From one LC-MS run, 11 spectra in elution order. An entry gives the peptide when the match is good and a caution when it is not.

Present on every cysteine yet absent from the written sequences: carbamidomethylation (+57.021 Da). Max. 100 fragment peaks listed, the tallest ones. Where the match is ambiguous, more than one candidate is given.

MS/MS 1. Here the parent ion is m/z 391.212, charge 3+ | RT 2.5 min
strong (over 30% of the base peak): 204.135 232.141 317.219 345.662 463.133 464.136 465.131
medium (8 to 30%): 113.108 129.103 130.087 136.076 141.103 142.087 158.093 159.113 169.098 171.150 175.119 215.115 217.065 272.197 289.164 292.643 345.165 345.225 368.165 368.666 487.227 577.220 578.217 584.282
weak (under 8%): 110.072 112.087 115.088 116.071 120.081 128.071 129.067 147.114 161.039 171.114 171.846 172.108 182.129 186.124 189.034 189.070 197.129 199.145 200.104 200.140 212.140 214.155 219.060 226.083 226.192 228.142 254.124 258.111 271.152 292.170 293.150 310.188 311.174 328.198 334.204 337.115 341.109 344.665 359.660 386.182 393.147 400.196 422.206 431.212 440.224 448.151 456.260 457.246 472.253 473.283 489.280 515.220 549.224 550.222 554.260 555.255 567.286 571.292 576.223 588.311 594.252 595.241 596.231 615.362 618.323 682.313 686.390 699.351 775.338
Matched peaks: 175.119 y1 | 232.141 y2 | 345.225 y3 | 473.283 y4 | 200.140 b2 | 328.198 b3 | 457.246 b4 | 571.292 b5 | 699.351 b6 | 158.093 y1-NH3 | 215.115 y2-NH3 | 456.260 y4-NH3 | 182.129 b2-H2O | 310.188 b3-H2O | 311.174 b3-NH3 | 554.260 b5-NH3 | 682.313 b6-NH3 | 112.087 immonium R-NH3
Best match: KAQENQQIGR
Assignment confidence: confident, 99%
Theoretical neutral mass: 1170.6105 Da
Bonds covered: 8 of 9
Protein match: Triacylglycerol hydrolase DDHD2 (DDHD2, O94830)
Order not fixed by the main ion series: K1-A2

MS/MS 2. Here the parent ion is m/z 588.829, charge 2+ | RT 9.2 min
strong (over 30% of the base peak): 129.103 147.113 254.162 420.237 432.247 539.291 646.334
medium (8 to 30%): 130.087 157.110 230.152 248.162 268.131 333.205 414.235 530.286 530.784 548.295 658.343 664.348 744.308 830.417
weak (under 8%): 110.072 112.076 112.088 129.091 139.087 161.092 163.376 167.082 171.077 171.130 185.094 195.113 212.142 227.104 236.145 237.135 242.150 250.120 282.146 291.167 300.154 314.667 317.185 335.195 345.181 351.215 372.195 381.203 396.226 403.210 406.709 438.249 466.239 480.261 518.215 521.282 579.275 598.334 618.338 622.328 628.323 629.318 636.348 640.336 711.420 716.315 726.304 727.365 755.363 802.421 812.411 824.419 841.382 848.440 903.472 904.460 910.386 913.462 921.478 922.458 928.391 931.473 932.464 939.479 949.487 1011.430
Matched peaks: 254.162 b2 | 351.215 b3 | 802.421 b8 | 903.472 b9 | 157.110 y1-H2O | 237.135 b2-NH3 | 333.205 b3-H2O | 112.088 immonium R-NH3
Best match: RPPPADAPTVR
Assignment confidence: possible, 55%

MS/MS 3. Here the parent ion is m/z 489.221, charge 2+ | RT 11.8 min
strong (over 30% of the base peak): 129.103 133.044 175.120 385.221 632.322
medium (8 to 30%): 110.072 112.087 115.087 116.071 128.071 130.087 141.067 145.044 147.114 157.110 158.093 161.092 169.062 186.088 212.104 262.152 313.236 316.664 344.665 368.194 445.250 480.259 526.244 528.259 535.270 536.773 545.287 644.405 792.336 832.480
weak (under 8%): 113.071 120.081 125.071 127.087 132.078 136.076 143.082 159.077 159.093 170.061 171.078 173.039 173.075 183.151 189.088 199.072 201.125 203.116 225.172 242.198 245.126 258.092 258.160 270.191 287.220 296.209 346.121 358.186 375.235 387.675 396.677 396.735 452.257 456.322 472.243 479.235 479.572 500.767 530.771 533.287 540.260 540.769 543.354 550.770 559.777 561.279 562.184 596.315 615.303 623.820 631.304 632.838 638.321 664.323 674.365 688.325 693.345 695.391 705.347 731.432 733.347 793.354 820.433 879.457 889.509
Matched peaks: 175.120 y1 | 262.152 y2 | 375.235 y3 | 535.270 y4 | 632.322 y5 | 316.664 y5²⁺ | 396.677 y6²⁺ | 186.088 b2 | 346.121 b3 | 157.110 y1-H2O | 245.126 y2-NH3 | 615.303 y5-NH3 | 387.675 y6-H2O²⁺ | 169.062 b2-NH3 | 158.093 a2 | 112.087 immonium R-NH3 | 133.044 immonium C(cam)
Best match: ANCPCISR
Assignment confidence: confident, 99%
Theoretical neutral mass: 976.4219 Da
Bonds covered: 6 of 7
Protein match: Lysine-specific demethylase 3B (KDM3B, Q7LBC6)
Order not fixed by the main ion series: A1-N2

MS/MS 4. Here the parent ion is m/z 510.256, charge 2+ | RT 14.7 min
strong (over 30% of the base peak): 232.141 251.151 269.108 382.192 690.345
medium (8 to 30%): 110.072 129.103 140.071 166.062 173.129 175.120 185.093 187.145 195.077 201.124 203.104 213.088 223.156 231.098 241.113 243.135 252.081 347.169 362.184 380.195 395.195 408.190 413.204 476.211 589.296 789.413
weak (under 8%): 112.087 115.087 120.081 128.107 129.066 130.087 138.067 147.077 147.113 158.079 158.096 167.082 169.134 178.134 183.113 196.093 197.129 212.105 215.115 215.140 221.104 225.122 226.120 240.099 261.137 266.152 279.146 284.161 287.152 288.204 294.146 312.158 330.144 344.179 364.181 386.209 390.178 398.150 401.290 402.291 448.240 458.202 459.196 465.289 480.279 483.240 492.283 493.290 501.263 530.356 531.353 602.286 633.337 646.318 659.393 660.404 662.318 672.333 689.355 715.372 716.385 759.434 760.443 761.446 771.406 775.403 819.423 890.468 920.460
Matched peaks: 175.120 y1 | 232.141 y2 | 347.169 y3 | 476.211 y4 | 589.296 y5 | 690.345 y6 | 789.413 y7 | 890.468 y8 | 231.098 b2 | 215.115 y2-NH3 | 330.144 y3-NH3 | 458.202 y4-H2O | 672.333 y6-H2O | 771.406 y7-H2O | 386.209 y7-H2O²⁺ | 213.088 b2-H2O | 312.158 b3-H2O | 413.204 b4-H2O | 203.104 a2 | 112.087 immonium R-NH3
Best match: ETVTLEDGR
Assignment confidence: confident, 99%
Theoretical neutral mass: 1018.4931 Da
Bonds covered: 8 of 8
Protein match: Probable C-mannosyltransferase DPY19L4 (DPY19L4, Q7Z388)
Order not fixed by the main ion series: none

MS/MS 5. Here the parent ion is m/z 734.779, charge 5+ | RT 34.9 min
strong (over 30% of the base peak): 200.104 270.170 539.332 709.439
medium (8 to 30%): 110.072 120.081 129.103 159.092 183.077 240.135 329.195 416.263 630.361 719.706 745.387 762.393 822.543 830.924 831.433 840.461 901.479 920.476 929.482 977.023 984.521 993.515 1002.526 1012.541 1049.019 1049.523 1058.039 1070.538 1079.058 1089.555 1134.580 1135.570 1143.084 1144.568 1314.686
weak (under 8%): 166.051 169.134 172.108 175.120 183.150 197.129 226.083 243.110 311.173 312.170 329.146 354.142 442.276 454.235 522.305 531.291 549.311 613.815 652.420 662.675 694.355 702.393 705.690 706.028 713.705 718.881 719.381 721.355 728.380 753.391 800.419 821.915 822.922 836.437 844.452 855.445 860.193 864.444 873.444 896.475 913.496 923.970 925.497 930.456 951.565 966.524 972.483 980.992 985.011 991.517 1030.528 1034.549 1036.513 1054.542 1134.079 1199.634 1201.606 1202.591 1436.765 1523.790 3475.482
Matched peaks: 175.120 y1 | 416.263 y3 | 531.291 y4 | 630.361 y5 | 745.387 y6 | 844.452 y7 | 901.479 y8 | 1002.526 y9 | 1089.555 y10 | 613.815 y11²⁺ | 1436.765 y13 | 718.881 y13²⁺ | 1523.790 y14 | 762.393 y14²⁺ | 830.924 y15²⁺ | 923.970 y16²⁺ | 980.992 y17²⁺ | 1030.528 y18²⁺ | 1079.058 y19²⁺ | 719.706 y19³⁺ | 1135.570 y20²⁺ | 200.104 b2 | 329.146 b3 | 855.445 b15²⁺ | 984.521 y9-H2O | 753.391 y14-H2O²⁺ | 821.915 y15-H2O²⁺ | 972.483 y17-NH3²⁺ | 1070.538 y19-NH3²⁺ | 1314.686 y23-NH3²⁺ | 183.077 b2-NH3 | 172.108 a2 | 311.173 int PVN | 110.072 immonium H | 120.081 immonium F | 159.092 immonium W | 719.381 y13²⁺ iso1
Best match: AQENQQIGRVEFLPVNWHSPLHSTGVDVDLQR
Assignment confidence: confident, 99%
Theoretical neutral mass: 3668.8448 Da
Bonds covered: 20 of 31
Protein match: Triacylglycerol hydrolase DDHD2 (DDHD2, O94830)
Order not fixed by the main ion series: A1-Q2, N4-F12, P20-L21, L30-Q31

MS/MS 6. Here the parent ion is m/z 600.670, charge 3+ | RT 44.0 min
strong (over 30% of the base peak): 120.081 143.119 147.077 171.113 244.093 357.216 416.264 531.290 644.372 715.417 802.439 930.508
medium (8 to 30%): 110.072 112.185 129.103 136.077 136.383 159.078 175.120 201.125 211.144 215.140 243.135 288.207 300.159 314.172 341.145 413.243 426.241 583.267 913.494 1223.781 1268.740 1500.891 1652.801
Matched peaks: 175.120 y1 | 288.207 y2 | 416.264 y3 | 531.290 y4 | 644.372 y5 | 715.417 y6 | 802.439 y7 | 930.508 y8 | 171.113 b2 | 300.159 b3 | 413.243 b4 | 314.172 y5-NH3²⁺ | 913.494 y8-NH3 | 143.119 a2 | 159.078 int SA | 201.125 int LS | 215.140 int EL-CO | 243.135 int EL | 244.093 int DQ
Best match: VAELLSSGLQSAIDQIR
Assignment confidence: confident, 99%
Theoretical neutral mass: 1798.9789 Da
Bonds covered: 11 of 16
Protein match: Serine/threonine-protein kinase ULK1 (ULK1, O75385)
Order not fixed by the main ion series: V1-A2, L5-L9

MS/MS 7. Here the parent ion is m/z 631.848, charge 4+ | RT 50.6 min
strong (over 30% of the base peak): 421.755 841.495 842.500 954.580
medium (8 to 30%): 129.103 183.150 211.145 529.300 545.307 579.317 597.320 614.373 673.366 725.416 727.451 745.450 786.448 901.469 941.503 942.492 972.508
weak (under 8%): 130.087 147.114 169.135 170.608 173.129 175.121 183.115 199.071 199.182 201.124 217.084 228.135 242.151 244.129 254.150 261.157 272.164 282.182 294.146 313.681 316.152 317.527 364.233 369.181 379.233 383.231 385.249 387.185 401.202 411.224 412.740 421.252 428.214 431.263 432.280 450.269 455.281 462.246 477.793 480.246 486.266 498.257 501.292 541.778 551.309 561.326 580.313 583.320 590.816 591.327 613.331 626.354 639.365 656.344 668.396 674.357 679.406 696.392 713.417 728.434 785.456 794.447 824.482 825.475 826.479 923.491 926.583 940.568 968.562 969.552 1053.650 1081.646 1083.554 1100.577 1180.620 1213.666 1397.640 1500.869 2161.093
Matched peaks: 147.114 y1 | 261.157 y2 | 431.263 y4 | 545.307 y5 | 673.366 y6 | 786.448 y7 | 901.469 y8 | 972.508 y9 | 1100.577 y10 | 1213.666 y11 | 529.300 b5 | 626.354 b6 | 313.681 b6²⁺ | 725.416 b7 | 941.503 b9 | 129.103 y1-H2O | 130.087 y1-NH3 | 244.129 y2-NH3 | 656.344 y6-NH3 | 1083.554 y10-NH3 | 541.778 y10-H2O²⁺ | 183.115 b2-NH3 | 794.447 b8-H2O | 923.491 b9-H2O | 462.246 b9-H2O²⁺ | 1180.620 b12-H2O | 590.816 b12-H2O²⁺ | 316.152 int VSE | 385.249 int ASIL | 401.202 int ASEL | 428.214 int LQAD
Best match: KASELPVSEVASILQADLQNGLNK
Assignment confidence: confident, 99%
Theoretical neutral mass: 2523.3544 Da
Bonds covered: 14 of 23
Protein match: Calcium-transporting ATPase type 2C member 1 (ATP2C1, P98194)
Order not fixed by the main ion series: K1-L5, S8-E9, V10-I13, G21-L22
Probable second peptide in the scan: KPFGAILNLVPLAESVVK, 3+, precursor 632.39. Ions: 561.326 y5 | 614.373 b6 | 727.451 b7 | 745.450 y7 | 841.495 b8 | 842.500 y8 | 954.580 b9 | 1053.650 b10

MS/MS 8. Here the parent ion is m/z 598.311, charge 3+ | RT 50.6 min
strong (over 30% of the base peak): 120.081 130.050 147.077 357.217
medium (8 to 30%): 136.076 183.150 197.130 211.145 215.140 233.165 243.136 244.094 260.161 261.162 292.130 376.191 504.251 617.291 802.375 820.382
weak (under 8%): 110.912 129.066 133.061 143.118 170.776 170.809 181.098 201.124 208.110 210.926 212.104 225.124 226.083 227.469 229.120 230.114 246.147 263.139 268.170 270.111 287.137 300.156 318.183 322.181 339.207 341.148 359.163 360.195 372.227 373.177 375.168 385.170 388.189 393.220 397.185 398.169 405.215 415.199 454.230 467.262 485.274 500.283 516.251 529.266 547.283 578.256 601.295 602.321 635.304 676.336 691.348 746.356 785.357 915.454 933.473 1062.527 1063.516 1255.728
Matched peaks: 147.077 y1 | 260.161 y2 | 357.217 y3 | 485.274 y4 | 243.136 b2 | 635.304 b5 | 820.382 b7 | 933.473 b8 | 129.066 y1-H2O | 130.050 y1-NH3 | 339.207 y3-H2O | 467.262 y4-H2O | 225.124 b2-H2O | 388.189 b3-H2O | 516.251 b4-H2O | 617.291 b5-H2O | 802.375 b7-H2O | 915.454 b8-H2O | 1062.527 b9-H2O | 1063.516 b9-NH3 | 215.140 a2 | 183.150 int PL-CO | 201.124 int LD-CO | 211.145 int PL | 212.104 int QT-H2O | 229.120 int LD | 230.114 int QT | 233.165 int IF-CO | 244.094 int DQ | 261.162 int IF | 287.137 int TQG | 292.130 int YQ | 318.183 int GIF | 341.148 int DQP | 376.191 int FLD | 405.215 int IYQ | 415.199 int QTQG | 454.230 int LDQP | 504.251 int FLDQ | 120.081 immonium F | 136.076 immonium Y
Best match: EIYQTQGIFLDQPLQ
Assignment confidence: confident, 99%
Theoretical neutral mass: 1791.9043 Da
Bonds covered: 8 of 14
Protein match: Triacylglycerol hydrolase DDHD2 (DDHD2, O94830)
Order not fixed by the main ion series: E1-I2, Y3-T5, Q6-G7, F9-D11

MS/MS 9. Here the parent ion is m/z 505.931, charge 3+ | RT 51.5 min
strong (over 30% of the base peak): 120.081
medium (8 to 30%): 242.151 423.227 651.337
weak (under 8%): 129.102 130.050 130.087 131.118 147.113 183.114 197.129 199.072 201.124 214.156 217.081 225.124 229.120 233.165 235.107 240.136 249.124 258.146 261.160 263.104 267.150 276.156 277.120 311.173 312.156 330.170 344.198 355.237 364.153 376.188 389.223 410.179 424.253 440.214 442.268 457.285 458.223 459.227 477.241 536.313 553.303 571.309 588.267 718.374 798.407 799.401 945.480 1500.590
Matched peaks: 147.113 y1 | 276.156 y2 | 423.227 y3 | 536.313 y4 | 651.337 y5 | 798.407 y6 | 945.480 y7 | 242.151 b2 | 355.237 b3 | 442.268 b4 | 571.309 b5 | 718.374 b6 | 129.102 y1-H2O | 130.087 y1-NH3 | 258.146 y2-H2O | 225.124 b2-NH3 | 424.253 b4-H2O | 553.303 b5-H2O | 214.156 a2 | 183.114 int LS-H2O | 199.072 int SE-H2O | 201.124 int LS | 217.081 int SE | 229.120 int DI | 233.165 int IF-CO | 235.107 int FD-CO | 249.124 int EF-CO | 261.160 int IF | 263.104 int FD | 277.120 int EF | 312.156 int LSE-H2O | 330.170 int LSE | 364.153 int SEF | 376.188 int FDI | 120.081 immonium F
Best match: LQLSEFFDIFEK
Assignment confidence: confident, 99%
Theoretical neutral mass: 1514.7657 Da
Bonds covered: 10 of 11
Protein match: Triacylglycerol hydrolase DDHD2 (DDHD2, O94830)
Order not fixed by the main ion series: L1-Q2

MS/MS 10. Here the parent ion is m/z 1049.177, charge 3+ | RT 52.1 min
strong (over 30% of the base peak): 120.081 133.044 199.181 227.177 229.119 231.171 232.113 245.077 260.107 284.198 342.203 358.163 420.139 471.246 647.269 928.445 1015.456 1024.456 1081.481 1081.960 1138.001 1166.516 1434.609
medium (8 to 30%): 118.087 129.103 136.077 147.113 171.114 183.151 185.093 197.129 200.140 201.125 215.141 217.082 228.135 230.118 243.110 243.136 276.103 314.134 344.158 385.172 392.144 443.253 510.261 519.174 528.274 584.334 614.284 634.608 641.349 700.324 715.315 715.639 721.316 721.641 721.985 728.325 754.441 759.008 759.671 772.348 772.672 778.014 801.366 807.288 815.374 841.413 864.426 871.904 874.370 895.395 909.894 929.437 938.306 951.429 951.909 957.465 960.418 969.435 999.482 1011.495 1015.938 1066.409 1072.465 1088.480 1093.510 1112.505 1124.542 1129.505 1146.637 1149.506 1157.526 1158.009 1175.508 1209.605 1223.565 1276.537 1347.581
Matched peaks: 118.087 y1 | 231.171 y2 | 260.107 b2 | 420.139 b3 | 938.306 b7 | 1066.409 b8 | 1276.537 b10 | 1347.581 b11 | 1434.609 b12 | 874.370 b15²⁺ | 909.894 b16²⁺ | 960.418 b17²⁺ | 1024.456 b18²⁺ | 1081.481 b19²⁺ | 1138.001 b20²⁺ | 1166.516 b21²⁺ | 342.203 y3-H2O | 951.909 b17-NH3²⁺ | 1015.456 b18-H2O²⁺ | 1015.938 b18-NH3²⁺ | 1072.465 b19-H2O²⁺ | 1129.505 b20-NH3²⁺ | 1157.526 b21-H2O²⁺ | 1158.009 b21-NH3²⁺ | 133.044 a1 | 232.113 a2 | 392.144 a3 | 284.198 int IGI | 314.134 int PSE | 344.158 int TQN | 358.163 int LDE | 385.172 int PSEA | 471.246 int LLDE | 519.174 int PM(ox)CN | 614.284 int PSEATQ | 647.269 int PM(ox)CNK
Best match: CVCPM(ox)CNKPIASPSEATQNIGILLDELV
Assignment confidence: confident, 99%
Theoretical neutral mass: 3144.4964 Da
Bonds covered: 16 of 27
Protein match: RING finger protein 122 (RNF122, Q9H9V4)
Order not fixed by the main ion series: C1-V2, P4-N7, P9-I10, P13-E15, I22-E26

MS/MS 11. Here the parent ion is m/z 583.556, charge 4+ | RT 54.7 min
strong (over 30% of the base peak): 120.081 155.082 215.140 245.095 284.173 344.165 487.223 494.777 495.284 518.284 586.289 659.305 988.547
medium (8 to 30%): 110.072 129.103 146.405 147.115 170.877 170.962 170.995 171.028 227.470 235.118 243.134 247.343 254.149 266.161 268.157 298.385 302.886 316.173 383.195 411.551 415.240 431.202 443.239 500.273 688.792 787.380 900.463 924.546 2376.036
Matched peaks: 147.115 y1 | 284.173 y2 | 518.284 y4 | 988.547 y8 | 494.777 y8²⁺ | 243.134 b2 | 487.223 b4 | 586.289 b5 | 129.103 y1-H2O | 266.161 y2-H2O | 500.273 y4-H2O | 924.546 y8-CH4SO | 215.140 a2 | 254.149 int VPG | 344.165 int PM(ox)V | 383.195 int PGVE | 659.305 int PGVEFE | 110.072 immonium H | 120.081 immonium F
Best match: IEPM(ox)VVPGVEFEPM(ox)LIPHHK
Assignment confidence: probable, 90%
Theoretical neutral mass: 2330.1803 Da
Bonds covered: 7 of 19
Protein match: Triacylglycerol hydrolase DDHD2 (DDHD2, O94830)
Order not fixed by the main ion series: I1-E2, P3-M4, V6-E12, P13-I16, P17-H18

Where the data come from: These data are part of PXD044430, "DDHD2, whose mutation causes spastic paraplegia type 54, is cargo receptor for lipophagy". Sample: Homo sapiens. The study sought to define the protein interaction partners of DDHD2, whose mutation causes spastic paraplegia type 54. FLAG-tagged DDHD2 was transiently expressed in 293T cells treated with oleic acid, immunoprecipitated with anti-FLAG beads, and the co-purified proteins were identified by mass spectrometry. Sample conditions: strain: 293T; material: cell lysate; genotype: FLAG-DDHD2 overexpression; treatment: oleic acid; extract: anti-FLAG immunoprecipitation. The digestion used trypsin. Mass spectrometer Orbitrap Fusion Lumos, fragmentation HCD.